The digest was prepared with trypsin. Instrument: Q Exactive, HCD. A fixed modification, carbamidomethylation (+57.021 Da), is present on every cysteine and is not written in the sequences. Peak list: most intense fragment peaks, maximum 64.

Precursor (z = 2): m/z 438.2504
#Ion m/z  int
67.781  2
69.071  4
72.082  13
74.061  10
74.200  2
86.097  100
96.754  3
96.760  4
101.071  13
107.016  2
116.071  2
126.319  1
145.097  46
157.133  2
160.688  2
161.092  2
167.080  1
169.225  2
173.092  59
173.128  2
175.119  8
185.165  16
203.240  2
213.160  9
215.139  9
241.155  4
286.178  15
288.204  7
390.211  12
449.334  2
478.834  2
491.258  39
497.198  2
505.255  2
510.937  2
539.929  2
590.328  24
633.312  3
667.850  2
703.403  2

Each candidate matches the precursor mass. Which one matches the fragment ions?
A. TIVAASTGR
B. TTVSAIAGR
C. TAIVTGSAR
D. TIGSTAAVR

Select C (TAIVTGSAR). For the b and y ions, the match counts are 3 for A, 1 for B, 7 for C and 2 for D.

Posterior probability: 0.95
Explained peaks:
| m/z | ion |
|---|---|
| 72.082 | immonium V |
| 74.061 | a1 |
| 86.097 | immonium L/I |
| 145.097 | a2 |
| 173.092 | b2 |
| 175.119 | y1 |
| 185.165 | internal IV-CO |
| 213.160 | internal IV |
| 286.178 | b3 |
| 390.211 | y4 |
| 491.258 | y5 |
| 590.328 | y6 |
| 703.403 | y7 |